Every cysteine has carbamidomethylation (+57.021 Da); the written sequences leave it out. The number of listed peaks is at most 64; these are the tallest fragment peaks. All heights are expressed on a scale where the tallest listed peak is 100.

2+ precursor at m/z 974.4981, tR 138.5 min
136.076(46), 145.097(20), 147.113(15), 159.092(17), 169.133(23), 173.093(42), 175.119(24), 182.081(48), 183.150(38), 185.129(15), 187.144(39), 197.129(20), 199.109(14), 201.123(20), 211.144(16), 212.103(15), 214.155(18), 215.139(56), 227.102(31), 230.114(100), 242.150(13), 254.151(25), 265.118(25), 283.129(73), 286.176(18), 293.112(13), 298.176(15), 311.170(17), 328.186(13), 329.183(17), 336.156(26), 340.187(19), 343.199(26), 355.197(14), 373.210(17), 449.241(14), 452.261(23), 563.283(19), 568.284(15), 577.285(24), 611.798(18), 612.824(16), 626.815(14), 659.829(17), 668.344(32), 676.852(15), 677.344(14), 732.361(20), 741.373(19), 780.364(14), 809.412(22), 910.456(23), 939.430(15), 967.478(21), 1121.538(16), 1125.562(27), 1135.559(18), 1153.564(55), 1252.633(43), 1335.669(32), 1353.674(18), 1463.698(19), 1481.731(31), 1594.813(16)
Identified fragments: 136.076 (imm Y), 145.097 (internal AT-CO), 159.092 (imm W), 173.093 (internal AT), 182.081 (y1), 185.129 (internal IA), 187.144 (a2), 197.129 (b2-H2O), 201.123 (internal VT), 212.103 (internal TQ-H2O), 214.155 (internal QI-CO), 215.139 (b2), 230.114 (internal TQ), 242.150 (internal QI), 254.151 (b3-H2O), 265.118 (y2-H2O), 283.129 (y2), 286.176 (internal IAT), 311.170 (internal VTQ-H2O), 329.183 (internal VTQ), 336.156 (y3-H2O), 343.199 (internal TQI), 355.197 (b4-H2O), 373.210 (b4), 449.241 (y4-H2O), 568.284 (b11-H2O^2+), 577.285 (b11^2+), 626.815 (b12^2+), 668.344 (b13-H2O^2+), 677.344 (b13^2+), 732.361 (b14-H2O^2+), 741.373 (b14^2+), 809.412 (b8), 910.456 (b9), 967.478 (b10), 1125.562 (a11), 1135.559 (b11-H2O), 1153.564 (b11), 1252.633 (b12), 1335.669 (b13-H2O), 1353.674 (b13), 1481.731 (b14), 1594.813 (b15)
Putative peptide: LTGTLEGHTGWVTQIATY
P(correct): 0.99
Molecular formula: C88H134N22O28
Bonds covered: 12 of 17
From protein: Small ribosomal subunit protein RACK1 (rack-1, Q21215)
Species: Caenorhabditis elegans
Observed mass: 1946.982 Da
Stretches of unproven order: L1-T2, G3-T4, L5-H8

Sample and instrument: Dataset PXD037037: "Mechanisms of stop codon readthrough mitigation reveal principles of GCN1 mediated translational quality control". The study's record names Caenorhabditis elegans and Homo sapiens. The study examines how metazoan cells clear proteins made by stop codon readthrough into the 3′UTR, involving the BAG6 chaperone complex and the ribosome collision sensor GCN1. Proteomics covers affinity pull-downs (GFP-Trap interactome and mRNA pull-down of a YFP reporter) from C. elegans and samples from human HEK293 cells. Cleaved with trypsin. Instrument used: Q Exactive HF. Fragmentation used: HCD.